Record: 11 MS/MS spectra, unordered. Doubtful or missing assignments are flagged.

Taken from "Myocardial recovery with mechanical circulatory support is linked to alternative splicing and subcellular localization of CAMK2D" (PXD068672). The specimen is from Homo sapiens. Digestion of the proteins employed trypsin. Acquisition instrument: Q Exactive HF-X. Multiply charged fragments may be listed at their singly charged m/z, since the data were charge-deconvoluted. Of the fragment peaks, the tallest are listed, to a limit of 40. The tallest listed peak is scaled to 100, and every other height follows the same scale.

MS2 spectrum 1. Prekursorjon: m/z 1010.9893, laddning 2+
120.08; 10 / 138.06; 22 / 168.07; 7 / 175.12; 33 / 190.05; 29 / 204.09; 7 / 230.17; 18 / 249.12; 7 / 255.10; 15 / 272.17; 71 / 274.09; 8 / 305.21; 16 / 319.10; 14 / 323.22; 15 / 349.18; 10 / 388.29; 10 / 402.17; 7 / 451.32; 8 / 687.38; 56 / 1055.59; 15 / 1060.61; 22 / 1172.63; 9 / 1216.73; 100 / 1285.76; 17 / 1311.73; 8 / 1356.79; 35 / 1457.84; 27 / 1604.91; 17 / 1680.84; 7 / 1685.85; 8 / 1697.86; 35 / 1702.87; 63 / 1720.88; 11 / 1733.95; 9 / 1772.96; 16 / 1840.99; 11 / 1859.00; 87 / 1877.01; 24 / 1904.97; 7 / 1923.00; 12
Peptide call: [Acetyl]-M[Oxidation]EFTAS[Phospho]PK[TMTpro]PQLSSR, secure
Formula: C78[13C]7H139N20[15N]2O30PS
Precursor mass error: -1.0 ppm
Protein match: T-box transcription factor TBX20 (TBX20, Q9UMR3)
Location: 1-14
Neutral mass: 2019.964 Da
Residues the ladder does not order: F3-S6, P7-K8, P9-L11
Peak labels:
immonium F 120.08
y1 175.12
b1 190.05
int FT 249.12
b2-CH4SO 255.10
cleaved tag 305.21
b2 319.10
y3 349.18
b3-CH4SO 402.17
y6 687.38
y8 1216.73
y9-H3PO4 1285.76
y10-H3PO4 1356.79
y11-H3PO4 1457.84
y12-H3PO4 1604.91
y12-NH3 1685.85
y12 1702.87
y13-H3PO4 1733.95

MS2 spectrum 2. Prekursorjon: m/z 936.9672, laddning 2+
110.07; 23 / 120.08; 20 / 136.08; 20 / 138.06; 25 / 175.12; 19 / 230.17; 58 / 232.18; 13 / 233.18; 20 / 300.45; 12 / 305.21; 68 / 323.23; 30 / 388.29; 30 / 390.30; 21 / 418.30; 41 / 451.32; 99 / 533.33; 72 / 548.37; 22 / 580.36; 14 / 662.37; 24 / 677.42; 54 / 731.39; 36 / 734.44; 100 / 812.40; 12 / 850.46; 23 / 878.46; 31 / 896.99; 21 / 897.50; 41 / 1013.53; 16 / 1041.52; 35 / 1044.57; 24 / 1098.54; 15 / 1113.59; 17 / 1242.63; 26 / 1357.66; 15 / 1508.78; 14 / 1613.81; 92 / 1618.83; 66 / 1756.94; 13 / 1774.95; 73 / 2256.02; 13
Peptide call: [TMTpro]-LDES[Phospho]FYGPEK[TMTpro], secure
Formula: C70[13C]14H128N13[15N]4O28P
Precursor mass error: -0.3 ppm
Protein match: Cardiomyopathy-associated protein 5 (CMYA5, Q8N3K9)
Location: 3111-3120
Neutral mass: 1871.920 Da
Residues the ladder does not order: none
Peak labels:
immonium F 120.08
immonium Y 136.08
cleaved tag 305.21
a1 390.30
b1 418.30
y1 451.32
b2 533.33
y2 580.36
b3 662.37
y3 677.42
b4-H3PO4 731.39
y4 734.44
b5-H3PO4 878.46
y5 897.50
b6-H3PO4 1041.52
y6 1044.57
b7-H3PO4 1098.54
y7-H3PO4 1113.59
y8-H3PO4 1242.63
y9-H3PO4 1357.66

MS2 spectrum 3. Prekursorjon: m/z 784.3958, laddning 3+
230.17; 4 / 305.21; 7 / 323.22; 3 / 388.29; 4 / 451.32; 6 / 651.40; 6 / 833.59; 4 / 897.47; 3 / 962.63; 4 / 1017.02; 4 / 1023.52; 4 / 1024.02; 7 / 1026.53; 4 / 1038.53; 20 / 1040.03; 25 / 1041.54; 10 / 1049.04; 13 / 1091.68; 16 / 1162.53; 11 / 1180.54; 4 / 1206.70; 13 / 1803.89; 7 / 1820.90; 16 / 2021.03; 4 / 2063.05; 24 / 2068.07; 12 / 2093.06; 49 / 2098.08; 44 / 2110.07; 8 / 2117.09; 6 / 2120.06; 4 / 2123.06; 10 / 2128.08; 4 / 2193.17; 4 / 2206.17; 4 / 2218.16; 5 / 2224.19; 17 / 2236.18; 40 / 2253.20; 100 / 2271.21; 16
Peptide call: unassigned
Neutral mass: 2350.166 Da

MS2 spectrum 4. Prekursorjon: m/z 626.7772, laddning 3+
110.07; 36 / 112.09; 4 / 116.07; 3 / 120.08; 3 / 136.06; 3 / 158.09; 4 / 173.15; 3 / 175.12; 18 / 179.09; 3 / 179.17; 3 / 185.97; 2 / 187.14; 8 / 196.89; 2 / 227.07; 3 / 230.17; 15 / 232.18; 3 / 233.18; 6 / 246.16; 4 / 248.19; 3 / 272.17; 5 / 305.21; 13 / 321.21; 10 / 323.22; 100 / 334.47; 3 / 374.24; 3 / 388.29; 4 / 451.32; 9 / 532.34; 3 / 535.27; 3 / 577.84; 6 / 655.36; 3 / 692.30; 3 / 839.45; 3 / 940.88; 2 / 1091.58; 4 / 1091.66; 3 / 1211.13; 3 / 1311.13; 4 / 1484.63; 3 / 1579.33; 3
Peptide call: unidentified
Neutral mass: 1877.310 Da

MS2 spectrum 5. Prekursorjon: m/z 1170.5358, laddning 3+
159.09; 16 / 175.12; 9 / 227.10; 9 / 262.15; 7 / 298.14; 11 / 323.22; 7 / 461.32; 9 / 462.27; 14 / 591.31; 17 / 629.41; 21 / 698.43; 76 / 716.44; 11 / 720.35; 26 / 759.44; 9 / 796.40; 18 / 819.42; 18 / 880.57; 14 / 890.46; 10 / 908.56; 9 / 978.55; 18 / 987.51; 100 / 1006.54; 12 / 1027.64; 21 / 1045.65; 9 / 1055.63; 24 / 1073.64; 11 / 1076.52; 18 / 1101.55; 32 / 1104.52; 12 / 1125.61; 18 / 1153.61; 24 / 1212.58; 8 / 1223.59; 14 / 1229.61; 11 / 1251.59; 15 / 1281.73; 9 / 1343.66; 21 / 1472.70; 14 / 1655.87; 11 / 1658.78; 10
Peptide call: [TMTpro]-RVS[Phospho]S[Phospho]PLFPEASSEWENQNPAVEETVSR, secure
Formula: C139[13C]7H228N38[15N]2O56P2
Precursor mass error: -0.5 ppm
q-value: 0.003
Protein match: Proline-rich basic protein 1 (PROB1, E7EW31)
Location: 424-450
Neutral mass: 3508.586 Da
Residues the ladder does not order: V2-L6, P8-E13, T24-V25
Peak labels:
immonium W 159.09
y1 175.12
int PE 227.10
y2 262.15
int PEA 298.14
b1 461.32
y4 462.27
y5 591.31
b3-H3PO4 629.41
y6 720.35
b4-H3PO4 796.40
y7 819.42
y8 890.46
y9 987.51
b6-H3PO4 1006.54
a6 1076.52
y10 1101.55
b6 1104.52
b7-H3PO4 1153.61
y11-NH3 1212.58
a7 1223.59
y11 1229.61
b7 1251.59
y12 1343.66
y13 1472.70
y14 1658.78

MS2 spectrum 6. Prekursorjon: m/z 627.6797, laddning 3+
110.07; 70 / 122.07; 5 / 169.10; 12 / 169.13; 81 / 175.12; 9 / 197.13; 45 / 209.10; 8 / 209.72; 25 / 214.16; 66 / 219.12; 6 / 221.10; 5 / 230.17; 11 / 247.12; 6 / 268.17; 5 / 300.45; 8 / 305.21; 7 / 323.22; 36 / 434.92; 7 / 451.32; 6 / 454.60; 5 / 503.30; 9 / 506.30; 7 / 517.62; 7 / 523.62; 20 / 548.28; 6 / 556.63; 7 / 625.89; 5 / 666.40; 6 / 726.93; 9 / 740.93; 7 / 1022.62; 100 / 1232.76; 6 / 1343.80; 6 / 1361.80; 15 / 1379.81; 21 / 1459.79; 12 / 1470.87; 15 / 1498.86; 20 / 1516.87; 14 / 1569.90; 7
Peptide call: no confident match
Neutral mass: 1880.017 Da

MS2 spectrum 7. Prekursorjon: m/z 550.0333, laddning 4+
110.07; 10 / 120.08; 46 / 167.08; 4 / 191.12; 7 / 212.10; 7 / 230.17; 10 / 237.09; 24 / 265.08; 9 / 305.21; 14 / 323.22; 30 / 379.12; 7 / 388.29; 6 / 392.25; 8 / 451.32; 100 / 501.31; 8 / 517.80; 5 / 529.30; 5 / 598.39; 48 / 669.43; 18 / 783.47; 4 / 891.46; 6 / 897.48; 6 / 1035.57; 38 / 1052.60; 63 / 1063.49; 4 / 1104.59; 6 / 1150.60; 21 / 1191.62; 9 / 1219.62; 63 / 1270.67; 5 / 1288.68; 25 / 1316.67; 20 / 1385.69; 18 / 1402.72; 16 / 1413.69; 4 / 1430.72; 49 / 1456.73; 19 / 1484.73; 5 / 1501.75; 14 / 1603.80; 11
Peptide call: [TMTpro]-HHENSSRGAVVGVGDESR, outside chance
Neutral mass: 2196.104 Da
Peak labels:
immonium H 110.07
cleaved tag 305.21
y13-H2O 1270.67
y13 1288.68

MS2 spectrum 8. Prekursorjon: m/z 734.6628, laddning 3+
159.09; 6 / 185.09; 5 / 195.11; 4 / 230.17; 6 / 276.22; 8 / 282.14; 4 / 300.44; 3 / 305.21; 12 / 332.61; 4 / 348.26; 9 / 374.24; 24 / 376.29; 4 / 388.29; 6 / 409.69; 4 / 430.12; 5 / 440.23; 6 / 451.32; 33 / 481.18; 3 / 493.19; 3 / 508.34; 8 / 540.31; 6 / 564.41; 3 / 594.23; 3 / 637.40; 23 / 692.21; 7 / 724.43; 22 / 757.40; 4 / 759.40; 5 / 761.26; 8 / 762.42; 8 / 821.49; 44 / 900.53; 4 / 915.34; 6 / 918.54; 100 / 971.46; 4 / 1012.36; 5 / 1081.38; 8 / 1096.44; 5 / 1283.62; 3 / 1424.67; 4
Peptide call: no reliable match
Neutral mass: 2200.967 Da

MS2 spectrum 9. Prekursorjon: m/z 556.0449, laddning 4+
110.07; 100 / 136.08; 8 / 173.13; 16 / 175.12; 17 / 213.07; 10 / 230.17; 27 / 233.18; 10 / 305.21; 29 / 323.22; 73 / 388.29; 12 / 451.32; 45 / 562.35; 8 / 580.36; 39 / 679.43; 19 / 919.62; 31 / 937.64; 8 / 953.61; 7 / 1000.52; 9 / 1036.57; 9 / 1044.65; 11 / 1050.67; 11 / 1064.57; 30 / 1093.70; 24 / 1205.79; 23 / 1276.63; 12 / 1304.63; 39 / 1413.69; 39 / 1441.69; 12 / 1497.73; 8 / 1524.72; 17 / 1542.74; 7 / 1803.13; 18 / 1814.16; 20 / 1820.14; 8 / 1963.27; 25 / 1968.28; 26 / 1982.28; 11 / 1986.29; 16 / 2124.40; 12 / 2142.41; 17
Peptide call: no peptide assigned
Neutral mass: 2220.150 Da

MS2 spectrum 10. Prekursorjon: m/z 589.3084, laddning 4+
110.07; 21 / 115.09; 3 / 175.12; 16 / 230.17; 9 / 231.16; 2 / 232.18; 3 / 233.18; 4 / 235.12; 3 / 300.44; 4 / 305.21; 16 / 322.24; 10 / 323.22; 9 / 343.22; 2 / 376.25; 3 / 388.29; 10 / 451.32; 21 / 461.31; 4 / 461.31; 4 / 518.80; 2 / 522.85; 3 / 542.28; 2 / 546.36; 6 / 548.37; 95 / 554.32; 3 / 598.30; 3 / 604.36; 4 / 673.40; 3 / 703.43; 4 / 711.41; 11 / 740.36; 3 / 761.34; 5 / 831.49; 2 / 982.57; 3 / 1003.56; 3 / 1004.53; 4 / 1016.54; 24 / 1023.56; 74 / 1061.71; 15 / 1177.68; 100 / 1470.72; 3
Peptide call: no peptide assigned
Neutral mass: 2353.204 Da

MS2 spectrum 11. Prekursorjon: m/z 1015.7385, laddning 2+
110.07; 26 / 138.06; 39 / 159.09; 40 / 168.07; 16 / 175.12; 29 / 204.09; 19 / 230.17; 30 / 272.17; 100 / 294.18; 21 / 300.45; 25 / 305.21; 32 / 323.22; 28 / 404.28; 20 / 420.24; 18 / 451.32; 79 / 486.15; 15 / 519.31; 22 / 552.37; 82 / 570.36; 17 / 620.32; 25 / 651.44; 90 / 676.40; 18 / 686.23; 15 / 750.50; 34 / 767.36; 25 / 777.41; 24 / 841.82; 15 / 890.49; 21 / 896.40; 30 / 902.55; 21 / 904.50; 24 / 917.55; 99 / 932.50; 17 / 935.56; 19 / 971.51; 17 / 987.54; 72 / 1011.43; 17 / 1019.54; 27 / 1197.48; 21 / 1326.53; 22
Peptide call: unknown
Neutral mass: 2029.462 Da